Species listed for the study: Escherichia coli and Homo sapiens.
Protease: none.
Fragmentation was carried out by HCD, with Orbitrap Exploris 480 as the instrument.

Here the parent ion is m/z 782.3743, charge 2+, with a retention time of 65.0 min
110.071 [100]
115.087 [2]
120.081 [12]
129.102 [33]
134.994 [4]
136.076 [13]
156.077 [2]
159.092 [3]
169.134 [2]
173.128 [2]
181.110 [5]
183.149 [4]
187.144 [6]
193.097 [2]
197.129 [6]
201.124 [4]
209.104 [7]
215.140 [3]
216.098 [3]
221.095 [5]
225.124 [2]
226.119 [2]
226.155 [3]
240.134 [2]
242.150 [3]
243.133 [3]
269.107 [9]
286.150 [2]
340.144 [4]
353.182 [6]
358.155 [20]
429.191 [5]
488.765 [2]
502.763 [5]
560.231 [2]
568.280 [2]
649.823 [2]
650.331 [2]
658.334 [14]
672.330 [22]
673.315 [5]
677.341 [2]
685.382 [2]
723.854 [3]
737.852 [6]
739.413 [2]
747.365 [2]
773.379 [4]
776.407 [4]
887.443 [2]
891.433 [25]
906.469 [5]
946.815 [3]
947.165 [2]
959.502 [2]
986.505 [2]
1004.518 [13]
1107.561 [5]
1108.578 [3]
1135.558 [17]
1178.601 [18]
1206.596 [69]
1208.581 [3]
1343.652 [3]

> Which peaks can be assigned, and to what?
y3 = 358.16, y4 = 429.19, y5 = 560.23, y6 = 673.32, b2 = 221.10, b6 = 677.34, b7 = 776.41, b8 = 891.43, b9 = 1004.52, b9^2+ = 502.76, b10 = 1135.56, b10^2+ = 568.28, b11 = 1206.60, b12 = 1343.65, b12^2+ = 672.33, b13^2+ = 737.85, y3-H2O = 340.14, b9-H2O = 986.51, a2 = 193.10, a10 = 1107.56, a11 = 1178.60, int AH-CO = 181.11, int AH = 209.10, int HM = 269.11, Imm-H = 110.07, Imm-Y = 136.08

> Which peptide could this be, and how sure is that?
GYSNRVVDLMAHMA
Probability: 99%
Could also be: nothing close

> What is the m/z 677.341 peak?
The peak at m/z 677.341 is b6: the first 6 residues (GYSNRV), charge 1+.

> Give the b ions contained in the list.
b2, b6, b7, b8, b9, b10, b11, b12 and b13.

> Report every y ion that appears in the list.
y3, y4, y5 and y6.

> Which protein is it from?
Glyceraldehyde-3-phosphate dehydrogenase (GAPDH, P04406, Homo sapiens), residues 319 to 332.